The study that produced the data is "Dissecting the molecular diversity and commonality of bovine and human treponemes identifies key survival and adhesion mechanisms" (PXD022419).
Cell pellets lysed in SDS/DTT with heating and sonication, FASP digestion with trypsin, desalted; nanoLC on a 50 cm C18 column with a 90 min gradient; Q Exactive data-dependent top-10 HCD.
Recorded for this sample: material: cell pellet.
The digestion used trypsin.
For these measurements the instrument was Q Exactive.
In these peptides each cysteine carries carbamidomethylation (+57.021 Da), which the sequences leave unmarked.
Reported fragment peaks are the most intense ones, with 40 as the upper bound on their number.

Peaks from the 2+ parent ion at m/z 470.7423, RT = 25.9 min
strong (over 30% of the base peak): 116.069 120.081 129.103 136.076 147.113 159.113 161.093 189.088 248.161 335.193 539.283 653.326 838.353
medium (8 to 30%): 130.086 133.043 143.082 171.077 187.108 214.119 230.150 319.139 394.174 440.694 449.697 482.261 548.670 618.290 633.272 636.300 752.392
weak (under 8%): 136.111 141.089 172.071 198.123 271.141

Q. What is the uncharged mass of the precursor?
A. Using (m/z − 1.00728) × 2, the mass is 939.470 Da.

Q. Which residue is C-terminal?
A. Lysine, symbol K.

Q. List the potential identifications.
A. TSVNGFSTK, near certain

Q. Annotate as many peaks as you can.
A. 120.081: imm(F); 129.103: y1-H2O; 130.086: y1-NH3; 147.113: y1; 159.113: internal-SV-CO; 161.093: a2; 171.077: b2-H2O; 172.071: internal-NG; 187.108: internal-SV; 189.088: b2; 214.119: internal-VN; 230.150: y2-H2O; 248.161: y2; 271.141: internal-VNG; 319.139: internal-NGF; 335.193: y3; 482.261: y4; 539.283: y5; 636.300: y6-NH3; 653.326: y6; 752.392: y7

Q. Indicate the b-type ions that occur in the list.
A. b2.

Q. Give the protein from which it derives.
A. Sodium/glutamate symporter (HMPREF9195_01427, A0AA87NRC1, Treponema medium), residues 365 to 373.

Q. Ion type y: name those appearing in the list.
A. y1, y2, y3, y4, y5, y6 and y7.

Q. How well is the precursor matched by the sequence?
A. Error +4.1 ppm vs. calculated m/z 470.7404.